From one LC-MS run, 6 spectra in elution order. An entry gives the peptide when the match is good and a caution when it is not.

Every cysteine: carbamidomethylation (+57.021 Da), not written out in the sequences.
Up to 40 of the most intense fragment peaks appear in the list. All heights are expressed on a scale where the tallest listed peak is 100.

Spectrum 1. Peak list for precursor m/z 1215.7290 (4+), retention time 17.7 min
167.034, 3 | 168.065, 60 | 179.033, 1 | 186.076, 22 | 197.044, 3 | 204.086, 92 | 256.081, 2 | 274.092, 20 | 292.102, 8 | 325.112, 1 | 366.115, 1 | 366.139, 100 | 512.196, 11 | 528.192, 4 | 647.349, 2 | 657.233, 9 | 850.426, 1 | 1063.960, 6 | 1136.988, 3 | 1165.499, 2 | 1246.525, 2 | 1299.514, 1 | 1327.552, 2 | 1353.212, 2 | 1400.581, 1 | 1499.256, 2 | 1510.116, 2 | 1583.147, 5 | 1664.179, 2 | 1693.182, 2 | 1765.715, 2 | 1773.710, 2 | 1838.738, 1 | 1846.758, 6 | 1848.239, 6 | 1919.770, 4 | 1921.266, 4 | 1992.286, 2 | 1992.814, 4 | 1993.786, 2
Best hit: no peptide assigned

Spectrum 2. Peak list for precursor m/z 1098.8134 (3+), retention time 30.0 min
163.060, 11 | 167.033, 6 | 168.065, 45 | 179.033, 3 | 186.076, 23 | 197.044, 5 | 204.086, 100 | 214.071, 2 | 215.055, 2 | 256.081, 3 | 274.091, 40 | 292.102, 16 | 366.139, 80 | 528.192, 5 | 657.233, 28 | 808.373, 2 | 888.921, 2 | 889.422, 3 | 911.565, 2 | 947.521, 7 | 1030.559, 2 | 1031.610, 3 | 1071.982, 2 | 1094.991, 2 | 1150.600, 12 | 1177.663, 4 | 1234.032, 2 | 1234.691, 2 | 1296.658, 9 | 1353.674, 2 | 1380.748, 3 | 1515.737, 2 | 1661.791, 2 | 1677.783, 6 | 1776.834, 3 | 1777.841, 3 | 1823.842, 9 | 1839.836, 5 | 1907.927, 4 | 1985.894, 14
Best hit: no confident match

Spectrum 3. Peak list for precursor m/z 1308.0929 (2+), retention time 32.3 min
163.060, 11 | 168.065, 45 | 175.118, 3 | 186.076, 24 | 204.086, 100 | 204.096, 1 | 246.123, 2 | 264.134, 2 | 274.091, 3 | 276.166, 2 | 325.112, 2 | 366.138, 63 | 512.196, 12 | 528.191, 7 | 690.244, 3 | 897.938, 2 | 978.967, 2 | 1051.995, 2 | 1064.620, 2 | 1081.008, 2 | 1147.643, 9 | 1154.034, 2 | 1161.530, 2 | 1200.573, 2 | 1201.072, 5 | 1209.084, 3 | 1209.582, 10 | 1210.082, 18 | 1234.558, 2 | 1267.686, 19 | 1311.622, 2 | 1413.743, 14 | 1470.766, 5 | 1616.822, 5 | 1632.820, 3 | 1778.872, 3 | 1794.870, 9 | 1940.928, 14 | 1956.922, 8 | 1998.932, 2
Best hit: TLTLFNVTR, glycosylated (about 1550 Da of glycan, composition uncertain), taking the precursor as the M+1 isotope peak
Reliability: probable, 90%
Annotated peaks: 168.065 HexNAc-2H2O, 175.118 y1, 186.076 HexNAc-H2O, 204.086 HexNAc, 276.166 y2, 366.138 HexHexNAc, 512.196 HexHexNAcFuc, 528.191 Hex2HexNAc, 897.938 Y4^2, 978.967 Y5^2, 1064.620 Y0, 1267.686 Y1, 1413.743 Y1+Fuc, 1470.766 Y2, 1616.822 Y2+Fuc, 1632.820 Y3, 1794.870 Y4, 1956.922 Y5

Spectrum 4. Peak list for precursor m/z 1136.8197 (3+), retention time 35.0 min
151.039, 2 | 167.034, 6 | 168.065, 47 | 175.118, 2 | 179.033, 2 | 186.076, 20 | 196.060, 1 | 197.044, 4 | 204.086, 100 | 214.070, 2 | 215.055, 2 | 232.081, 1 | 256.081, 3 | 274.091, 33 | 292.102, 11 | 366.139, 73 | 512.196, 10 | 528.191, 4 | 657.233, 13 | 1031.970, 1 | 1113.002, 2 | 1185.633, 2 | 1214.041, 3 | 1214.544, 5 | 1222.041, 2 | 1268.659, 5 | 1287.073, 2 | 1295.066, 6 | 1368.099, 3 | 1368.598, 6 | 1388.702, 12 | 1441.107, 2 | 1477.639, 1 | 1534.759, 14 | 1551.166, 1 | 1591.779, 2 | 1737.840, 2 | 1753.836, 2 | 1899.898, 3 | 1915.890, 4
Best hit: unidentified

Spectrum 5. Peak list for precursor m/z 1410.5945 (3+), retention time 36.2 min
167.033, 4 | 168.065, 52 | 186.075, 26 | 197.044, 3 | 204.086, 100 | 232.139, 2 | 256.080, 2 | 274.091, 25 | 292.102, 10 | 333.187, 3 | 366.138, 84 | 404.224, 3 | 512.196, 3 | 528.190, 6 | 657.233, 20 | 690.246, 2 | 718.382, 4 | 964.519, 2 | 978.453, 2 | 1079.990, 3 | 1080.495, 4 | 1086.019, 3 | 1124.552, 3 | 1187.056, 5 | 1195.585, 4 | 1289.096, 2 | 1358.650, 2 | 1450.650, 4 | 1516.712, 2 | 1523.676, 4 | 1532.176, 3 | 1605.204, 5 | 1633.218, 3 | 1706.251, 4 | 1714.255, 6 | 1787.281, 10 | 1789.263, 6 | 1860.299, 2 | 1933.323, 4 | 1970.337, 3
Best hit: ITPNNN(HexNAc4Hex5Fuc1NeuAc1)GTYACFVSNLATGR
Reliability: probable, 90%
Molecular formula: C171H273N33O88S; Bonds covered: 10 of 19; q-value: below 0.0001; Order taken from the database: I1-T2, P3-N6, G7-T8, F12-V13, S14-L16, G19-R20
Annotated peaks: 168.065 HexNAc-2H2O, 186.075 HexNAc-H2O, 204.086 HexNAc, 232.139 y2, 274.091 NeuAc-H2O, 292.102 NeuAc, 333.187 y3, 366.138 HexHexNAc, 404.224 y4, 512.196 HexHexNAcFuc, 528.190 Hex2HexNAc, 657.233 HexHexNAcNeuAc, 718.382 y7, 964.519 y9, 978.453 y18^2, 1124.552 y10, 1187.056 Y1^2, 1195.585 y11, 1358.650 y12, 1450.650 Y4^2, 1516.712 y14

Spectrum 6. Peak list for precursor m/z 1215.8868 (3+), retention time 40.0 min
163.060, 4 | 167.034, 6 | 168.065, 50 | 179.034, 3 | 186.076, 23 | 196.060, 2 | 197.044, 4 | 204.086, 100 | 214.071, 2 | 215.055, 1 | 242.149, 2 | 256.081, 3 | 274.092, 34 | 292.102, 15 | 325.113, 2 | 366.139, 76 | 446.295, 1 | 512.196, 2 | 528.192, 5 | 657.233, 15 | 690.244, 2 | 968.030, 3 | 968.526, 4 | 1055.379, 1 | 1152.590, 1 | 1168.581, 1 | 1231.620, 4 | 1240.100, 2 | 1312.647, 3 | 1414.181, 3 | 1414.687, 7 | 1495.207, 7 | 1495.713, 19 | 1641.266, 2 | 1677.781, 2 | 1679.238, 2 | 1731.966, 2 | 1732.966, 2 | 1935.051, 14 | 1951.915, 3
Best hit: unassigned

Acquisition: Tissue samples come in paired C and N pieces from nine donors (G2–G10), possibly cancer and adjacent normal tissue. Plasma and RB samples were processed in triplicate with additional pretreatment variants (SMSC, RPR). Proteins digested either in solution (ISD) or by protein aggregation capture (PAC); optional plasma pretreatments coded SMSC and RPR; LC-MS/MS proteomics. enzyme=trypsin. MS2 fragmentation method: HCD.